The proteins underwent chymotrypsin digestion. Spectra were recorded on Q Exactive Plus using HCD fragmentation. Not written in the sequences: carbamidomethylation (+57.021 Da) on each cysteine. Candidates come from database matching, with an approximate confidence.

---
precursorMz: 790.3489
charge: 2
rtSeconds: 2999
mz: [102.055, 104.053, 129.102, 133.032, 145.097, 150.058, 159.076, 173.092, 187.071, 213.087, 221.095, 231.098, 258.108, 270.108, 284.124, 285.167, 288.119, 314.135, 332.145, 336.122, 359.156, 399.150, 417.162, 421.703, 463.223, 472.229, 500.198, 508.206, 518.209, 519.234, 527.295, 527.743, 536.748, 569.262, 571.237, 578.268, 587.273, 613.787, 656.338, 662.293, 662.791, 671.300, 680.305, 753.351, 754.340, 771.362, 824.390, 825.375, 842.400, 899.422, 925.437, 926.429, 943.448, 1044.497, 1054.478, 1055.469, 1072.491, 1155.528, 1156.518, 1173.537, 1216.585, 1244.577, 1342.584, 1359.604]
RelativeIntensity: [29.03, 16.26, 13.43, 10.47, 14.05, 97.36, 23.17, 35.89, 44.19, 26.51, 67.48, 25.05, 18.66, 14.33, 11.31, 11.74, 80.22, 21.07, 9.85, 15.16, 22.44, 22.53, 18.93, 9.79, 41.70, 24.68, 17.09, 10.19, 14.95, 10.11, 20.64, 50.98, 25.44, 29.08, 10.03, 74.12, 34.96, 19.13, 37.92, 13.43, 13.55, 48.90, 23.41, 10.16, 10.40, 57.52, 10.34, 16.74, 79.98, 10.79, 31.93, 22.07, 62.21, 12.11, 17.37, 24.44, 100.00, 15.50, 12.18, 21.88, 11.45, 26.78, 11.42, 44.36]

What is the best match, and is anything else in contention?
#1 QRELEDATETADAM (99%)

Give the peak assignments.
102.055 [imm. E]; 104.053 [imm. M]; 145.097 [int. AT-CO]; 150.058 [y1]; 159.076 [int. DA-CO]; 173.092 [int. AT]; 187.071 [int. DA]; 213.087 [int. TE-H2O]; 221.095 [y2]; 231.098 [int. TE]; 258.108 [int. ADA]; 270.108 [int. DAT-H2O]; 285.167 [b2]; 288.119 [int. DAT]; 314.135 [int. TET-H2O]; 332.145 [int. TET]; 336.122 [y3]; 359.156 [int. TADA]; 417.162 [int. EDAT]; 421.703 [b7++]; 463.223 [b8-H2O++]; 472.229 [b8++]; 508.206 [y5]; 527.295 [b4]; 527.743 [b9-H2O++]; 536.748 [b9++]; 578.268 [b10-H2O++]; 587.273 [b10++]; 613.787 [b11-H2O++]; 656.338 [b5]; 671.300 [b12-H2O++]; 680.305 [b12++]; 753.351 [b6-H2O]; 754.340 [b6-NH3]; 771.362 [b6]; 824.390 [b7-H2O]; 825.375 [b7-NH3]; 842.400 [b7]; 925.437 [b8-H2O]; 926.429 [b8-NH3]; 943.448 [b8]; 1044.497 [a9]; 1054.478 [b9-H2O]; 1055.469 [b9-NH3]; 1072.491 [b9]; 1155.528 [b10-H2O]; 1156.518 [b10-NH3]; 1173.537 [b10]; 1216.585 [a11]; 1244.577 [b11]; 1342.584 [b12-NH3]; 1359.604 [b12]